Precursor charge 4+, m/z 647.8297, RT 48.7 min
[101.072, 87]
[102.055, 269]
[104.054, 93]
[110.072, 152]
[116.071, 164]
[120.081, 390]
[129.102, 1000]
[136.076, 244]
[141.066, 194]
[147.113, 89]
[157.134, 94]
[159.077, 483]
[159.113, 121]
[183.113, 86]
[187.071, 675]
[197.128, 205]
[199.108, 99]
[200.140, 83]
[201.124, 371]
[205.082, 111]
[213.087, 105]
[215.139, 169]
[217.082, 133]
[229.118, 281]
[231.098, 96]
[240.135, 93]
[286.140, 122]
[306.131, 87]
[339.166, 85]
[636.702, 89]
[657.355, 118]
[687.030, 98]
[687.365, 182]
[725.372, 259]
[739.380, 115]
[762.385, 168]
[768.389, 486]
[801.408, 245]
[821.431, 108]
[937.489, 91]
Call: GEVEDSVQEARNAEEKAKKAITDA
Probability correct: 90%
Runners-up: none close
PTMs: none | Chemical formula: C106H178N32O43 | Precursor mass error: +6.6 ppm | Share of listed intensity explained: 38% | Bond coverage: 6 of 23 | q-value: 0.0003 | Measured neutral mass: 2587.290 Da | Order not shown by the fragments: G1-E2, S6-I21, D23-A24
Ions assigned:
187.071: b2
768.389: y21^3
159.077: a2
102.055: Imm-E
725.372: y20^3
801.408: y22^3
687.365: y19^3 13C
286.140: b3
205.082: y2
687.030: y19^3
306.131: y3
101.072: Imm-Q

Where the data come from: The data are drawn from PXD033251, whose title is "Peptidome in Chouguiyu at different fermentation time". This sample is of Siniperca chuatsi origin. Recorded for this sample: material: fermented fish (Chouguiyu); treatment: spontaneous fermentation; time: 8 days fermentation; extract: peptide extract (0.01 M HCl, ethanol deproteinised). A protease was not used on the sample before the peptides were measured. MS instrument: Q Exactive HF | fragmentation: HCD.